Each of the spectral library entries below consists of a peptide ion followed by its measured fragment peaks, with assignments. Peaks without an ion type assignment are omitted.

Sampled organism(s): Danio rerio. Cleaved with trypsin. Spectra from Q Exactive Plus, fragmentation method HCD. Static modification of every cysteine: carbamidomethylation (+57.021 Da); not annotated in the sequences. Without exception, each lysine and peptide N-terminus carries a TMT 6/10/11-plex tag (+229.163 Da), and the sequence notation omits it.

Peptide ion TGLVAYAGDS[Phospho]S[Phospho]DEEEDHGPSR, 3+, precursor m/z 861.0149
[110.072,0.13] imm(H) | [136.076,0.79] imm(Y) | [175.119,0.34] y1 | [230.170,0.37] cleaved tag | [277.145,0.16] y5²⁺ |
[359.203,0.20] y3 | [416.224,0.54] y4 | [501.322,0.32] b3 | [519.216,0.09] y9-H2O²⁺ | [528.222,0.10] y9²⁺ |
[553.283,0.39] y5 | [600.390,0.53] b4 | [620.246,0.10] y11-H3PO4²⁺ | [668.309,0.12] y6 | [671.427,1.00] b5 |
[834.489,0.43] b6 | [905.525,0.25] b7 | [962.551,0.13] b8 | [1077.575,0.13] b9
Conf.: 99%

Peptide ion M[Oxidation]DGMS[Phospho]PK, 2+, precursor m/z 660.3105
[230.170,0.32] cleaved tag | [376.274,0.10] y1 | [377.205,0.04] b1 | [428.234,0.15] b2-CH4SO | [473.327,0.96] y2 |
[485.255,0.03] b3-CH4SO | [492.229,0.06] b2 | [542.349,0.05] y3-H3PO4 | [611.320,1.00] parent-H3PO4²⁺ | [616.294,0.04] b4-CH4SO |
[628.309,0.53] parent-CH4SO²⁺ | [651.302,0.03] parent-H2O²⁺ | [730.409,0.09] y5-H3PO4 | [749.314,0.28] b5-H3PO4 | [845.434,0.03] y6-H3PO4
Conf.: 99%

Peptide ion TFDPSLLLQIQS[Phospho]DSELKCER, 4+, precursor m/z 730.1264
[101.070,0.22] imm(Q) | [102.054,0.09] imm(E) | [120.080,0.47] imm(F) | [175.117,0.15] y1 | [214.153,0.09] internal LQ-CO |
[230.168,0.48] cleaved tag | [242.148,0.26] internal LQ | [355.229,0.10] internal LLQ | [411.224,0.09] y4²⁺ | [464.187,0.09] y3 |
[467.767,0.09] y5²⁺ | [575.803,0.49] y7²⁺ | [593.308,0.77] b3 | [633.313,0.14] y8²⁺ | [667.826,0.26] y9-H3PO4²⁺ |
[731.854,0.46] y10-H3PO4²⁺ | [759.380,0.66] b5-H2O | [777.391,0.62] b5 | [788.396,0.66] y11-H3PO4²⁺ | [837.383,0.13] y11²⁺ |
[852.426,0.21] y12-H3PO4²⁺ | [862.481,0.16] a6 | [872.464,0.09] b6-H2O | [890.474,1.00] b6 | [892.894,0.12] y12-NH3²⁺ |
[908.967,0.42] y13-H3PO4²⁺ | [957.953,0.10] y13²⁺ | [1003.557,0.42] b7 | [1116.639,0.11] b8
Conf.: 98%